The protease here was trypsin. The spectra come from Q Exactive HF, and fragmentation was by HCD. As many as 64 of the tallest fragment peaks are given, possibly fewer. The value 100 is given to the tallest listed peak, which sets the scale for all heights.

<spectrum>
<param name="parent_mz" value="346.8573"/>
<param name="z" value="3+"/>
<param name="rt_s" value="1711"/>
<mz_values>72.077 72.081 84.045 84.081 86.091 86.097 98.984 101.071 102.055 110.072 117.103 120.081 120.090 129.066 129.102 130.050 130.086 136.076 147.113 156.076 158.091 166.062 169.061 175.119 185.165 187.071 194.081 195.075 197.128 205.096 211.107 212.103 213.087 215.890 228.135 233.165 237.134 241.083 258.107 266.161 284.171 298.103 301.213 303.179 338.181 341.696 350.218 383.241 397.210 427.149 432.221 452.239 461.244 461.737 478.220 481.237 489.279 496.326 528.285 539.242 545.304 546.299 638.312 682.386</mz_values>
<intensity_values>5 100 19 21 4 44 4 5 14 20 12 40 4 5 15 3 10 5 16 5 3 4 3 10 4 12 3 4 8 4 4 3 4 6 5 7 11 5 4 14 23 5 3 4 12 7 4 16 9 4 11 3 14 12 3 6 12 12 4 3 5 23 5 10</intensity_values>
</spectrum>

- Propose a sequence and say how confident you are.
  1) VQEGEIVHK (near certain, 99%)

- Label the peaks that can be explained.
  72.08: immonium V, 84.05: immonium E-H2O, 84.08: immonium K-NH3, 86.10: immonium L/I, 101.07: immonium Q, 102.06: immonium E, 110.07: immonium H, 129.10: y1-H2O, 130.09: y1-NH3, 147.11: y1, 169.06: internal EG-H2O, 187.07: internal EG, 211.11: b2-NH3, 228.14: b2, 237.13: internal VH, 258.11: internal QE, 266.16: y2-H2O, 284.17: y2, 341.70: y6(2+), 350.22: internal IVH, 383.24: y3, 397.21: y7-H2O(2+), 461.24: y8-H2O(2+), 461.74: y8-NH3(2+), 496.33: y4, 638.31: b6-H2O, 682.39: y6

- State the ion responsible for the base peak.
  The signal at m/z 72.081 corresponds to immonium V, namely the immonium ion of valine.